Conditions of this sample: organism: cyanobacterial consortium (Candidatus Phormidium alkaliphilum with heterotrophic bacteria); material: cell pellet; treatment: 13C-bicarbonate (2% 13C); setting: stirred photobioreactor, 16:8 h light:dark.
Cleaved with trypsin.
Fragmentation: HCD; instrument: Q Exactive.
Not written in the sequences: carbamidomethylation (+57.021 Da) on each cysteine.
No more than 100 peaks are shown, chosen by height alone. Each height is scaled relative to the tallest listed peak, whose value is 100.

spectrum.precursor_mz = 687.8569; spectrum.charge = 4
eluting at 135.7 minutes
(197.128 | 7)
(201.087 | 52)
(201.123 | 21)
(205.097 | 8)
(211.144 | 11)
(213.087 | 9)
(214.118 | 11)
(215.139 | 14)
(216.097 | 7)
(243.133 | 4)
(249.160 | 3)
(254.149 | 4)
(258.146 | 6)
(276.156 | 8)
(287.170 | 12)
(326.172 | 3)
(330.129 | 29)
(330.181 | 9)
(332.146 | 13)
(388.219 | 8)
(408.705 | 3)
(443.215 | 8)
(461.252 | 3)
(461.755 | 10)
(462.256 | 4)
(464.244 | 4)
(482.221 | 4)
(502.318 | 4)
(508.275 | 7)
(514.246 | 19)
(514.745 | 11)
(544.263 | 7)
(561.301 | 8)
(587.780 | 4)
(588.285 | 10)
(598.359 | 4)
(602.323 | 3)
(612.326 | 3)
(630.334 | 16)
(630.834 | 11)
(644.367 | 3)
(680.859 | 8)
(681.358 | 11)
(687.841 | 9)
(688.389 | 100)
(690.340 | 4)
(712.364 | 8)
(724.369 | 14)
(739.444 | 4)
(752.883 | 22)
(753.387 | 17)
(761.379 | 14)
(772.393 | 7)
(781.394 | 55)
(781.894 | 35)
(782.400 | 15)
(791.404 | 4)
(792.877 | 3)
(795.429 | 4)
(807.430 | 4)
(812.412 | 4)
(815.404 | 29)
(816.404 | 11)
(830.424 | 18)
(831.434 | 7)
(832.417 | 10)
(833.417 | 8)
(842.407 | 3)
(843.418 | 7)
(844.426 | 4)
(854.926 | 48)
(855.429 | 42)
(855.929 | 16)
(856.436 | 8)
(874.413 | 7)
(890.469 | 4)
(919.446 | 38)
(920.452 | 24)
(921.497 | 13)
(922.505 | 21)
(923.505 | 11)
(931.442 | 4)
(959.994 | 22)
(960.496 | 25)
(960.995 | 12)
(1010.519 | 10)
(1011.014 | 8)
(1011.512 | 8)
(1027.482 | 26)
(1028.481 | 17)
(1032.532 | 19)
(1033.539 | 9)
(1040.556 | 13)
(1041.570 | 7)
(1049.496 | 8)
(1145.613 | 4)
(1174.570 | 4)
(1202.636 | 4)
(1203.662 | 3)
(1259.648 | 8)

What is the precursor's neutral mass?
First m/z − 1.00728, then × 4: 2747.398 Da.

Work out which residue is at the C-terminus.
Lysine (K).

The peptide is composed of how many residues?
A total of 27 residues.

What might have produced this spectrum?
AEELTGKTPIFGGSTGGLLSAAEREEK
Conf.: high

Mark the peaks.
197.128 = internal LT-H2O; 201.087 = b2; 201.123 = internal LS; 205.097 = internal FG; 211.144 = internal PI; 215.139 = internal LT; 216.097 = internal TGG; 243.133 = internal EL; 258.146 = y2-H2O; 276.156 = y2; 287.170 = internal TGK; 330.129 = b3; 388.219 = internal TGKT; 443.215 = b4; 464.244 = b9++; 544.263 = b5; 561.301 = y4; 630.334 = y12++; 630.834 = y12++ M+1; 680.859 = y13++; 681.358 = y13++ M+1; 690.340 = y5; 724.369 = y14++; 752.883 = y15++; 753.387 = y15++ M+1; 761.379 = y6; 772.393 = y16-H2O++; 781.394 = y16++; 781.894 = y16++ M+1; 782.400 = y16++ M+2; 812.412 = b8-H2O; 830.424 = b8; 831.434 = b8 M+1; 832.417 = y7; 833.417 = y7 M+1; 854.926 = y17++; 855.429 = y17++ M+1; 855.929 = y17++ M+2; 856.436 = y17++ M+3; 919.446 = y8; 920.452 = y8 M+1; 959.994 = y19++; 960.496 = y19++ M+1; 960.995 = y19++ M+2; 1010.519 = y20++; 1011.014 = y20++ M+1; 1011.512 = y20++ M+2; 1032.532 = y9; 1033.539 = y9 M+1; 1040.556 = b10; 1145.613 = y10; 1202.636 = y11; 1259.648 = y12